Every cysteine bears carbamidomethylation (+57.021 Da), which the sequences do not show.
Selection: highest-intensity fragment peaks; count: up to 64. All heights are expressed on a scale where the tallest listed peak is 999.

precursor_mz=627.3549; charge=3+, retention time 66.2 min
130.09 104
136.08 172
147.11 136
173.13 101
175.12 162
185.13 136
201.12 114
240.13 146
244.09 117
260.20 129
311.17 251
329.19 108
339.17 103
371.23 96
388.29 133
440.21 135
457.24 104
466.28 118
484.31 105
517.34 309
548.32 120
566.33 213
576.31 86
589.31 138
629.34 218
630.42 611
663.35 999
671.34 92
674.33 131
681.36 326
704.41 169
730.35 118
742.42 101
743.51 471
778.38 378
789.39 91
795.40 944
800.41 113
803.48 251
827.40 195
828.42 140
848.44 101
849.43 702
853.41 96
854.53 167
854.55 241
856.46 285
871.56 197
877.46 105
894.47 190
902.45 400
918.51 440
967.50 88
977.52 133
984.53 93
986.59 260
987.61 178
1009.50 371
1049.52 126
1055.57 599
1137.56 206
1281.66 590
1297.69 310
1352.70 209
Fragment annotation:
y1 +K: 147.11
y2 +L: 260.20
y3 +K: 388.29
y4 +E: 517.34
y5 +I: 630.42
y6 +L: 743.51
y7 +Q: 871.56
y8 +D: 986.59
b4: 339.17
b6 +KV: 566.33
b7 +D: 681.36
b8 +N: 795.40
b9 +V: 894.47
b10 +D: 1009.50
b11 +Q: 1137.56
y1-NH3: 130.09
b6-H2O: 548.32
b7-H2O: 663.35
b8-NH3: 778.38
a4: 311.17
int DQ: 244.09
int IEK: 371.23
int KVDN: 457.24
int LIEK: 484.31
Putative peptide: (-17.03)-QAGVKVDNVDQLIEKLK
Est. probability: 99%
Share of listed intensity explained: 47%; Bond coverage: 12 of 16; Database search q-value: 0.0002; Protein: Probable electron transfer flavoprotein subunit beta (CAALFM_CR09510CA, A0A1D8PTZ6); Protein positions: 245-261

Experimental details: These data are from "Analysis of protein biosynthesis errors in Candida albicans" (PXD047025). Organism: Candida albicans. The sample: strain: T0; genotype: wild type; material: cells; medium: YPD; time: exponential phase (OD 1.0-1.5). Peptides were generated by digestion with trypsin. Measurements were performed with Q Exactive as the instrument.